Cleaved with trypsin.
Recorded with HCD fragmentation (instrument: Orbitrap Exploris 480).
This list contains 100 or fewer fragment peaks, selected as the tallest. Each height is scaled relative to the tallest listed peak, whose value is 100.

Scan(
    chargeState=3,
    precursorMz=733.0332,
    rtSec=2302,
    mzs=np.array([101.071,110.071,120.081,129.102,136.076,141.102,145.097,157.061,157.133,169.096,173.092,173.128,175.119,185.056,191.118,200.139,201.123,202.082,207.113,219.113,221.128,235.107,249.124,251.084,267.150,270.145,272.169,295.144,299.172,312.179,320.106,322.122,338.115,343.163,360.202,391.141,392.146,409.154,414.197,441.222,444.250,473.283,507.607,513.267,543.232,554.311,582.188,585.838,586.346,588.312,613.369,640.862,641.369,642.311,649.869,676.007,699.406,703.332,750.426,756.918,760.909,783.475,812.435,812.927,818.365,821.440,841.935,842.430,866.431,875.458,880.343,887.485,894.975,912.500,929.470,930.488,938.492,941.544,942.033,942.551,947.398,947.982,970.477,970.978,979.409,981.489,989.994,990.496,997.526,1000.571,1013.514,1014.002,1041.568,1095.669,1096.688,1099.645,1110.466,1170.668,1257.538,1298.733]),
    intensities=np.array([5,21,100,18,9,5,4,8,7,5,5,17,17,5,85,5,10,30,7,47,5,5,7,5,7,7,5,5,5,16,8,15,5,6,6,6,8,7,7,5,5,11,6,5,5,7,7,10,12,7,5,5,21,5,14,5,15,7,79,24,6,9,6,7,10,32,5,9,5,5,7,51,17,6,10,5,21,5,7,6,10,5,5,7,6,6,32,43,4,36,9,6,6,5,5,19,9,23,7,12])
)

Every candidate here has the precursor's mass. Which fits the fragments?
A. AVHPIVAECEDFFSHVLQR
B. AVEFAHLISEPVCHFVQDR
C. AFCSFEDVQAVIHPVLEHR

The answer is AFCSFEDVQAVIHPVLEHR, option C. In terms of matched b and y ions, the counts are 2 for A, 2 for B and 22 for C.

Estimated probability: 99%
Peaks accounted for:
mz,ion
101.071,immonium Q
110.071,immonium H
120.081,immonium F
175.119,y1
191.118,a2
207.113,int(SF-CO)
219.113,b2
235.107,int(SF)
251.084,int(FC)
299.172,int(VQA)
312.179,y2
320.106,int(FCS-H2O)
322.122,b3
338.115,int(FCS)
343.163,int(DVQ)
391.141,b4-H2O
392.146,int(FED)
409.154,b4
414.197,int(DVQA)
441.222,y3
444.250,y7 2+
554.311,y4
585.838,y10 2+
640.862,y11-H2O 2+
649.869,y11 2+
699.406,y12 2+
750.426,y6
756.918,y13 2+
812.435,y14-H2O 2+
812.927,y14-NH3 2+
821.440,y14 2+
887.485,y7
894.975,y15 2+
938.492,y16 2+
981.489,y17-NH3 2+
989.994,y17 2+
990.496,y17 2+ isotope
1000.571,y8
1099.645,y9
1170.668,y10
1298.733,y11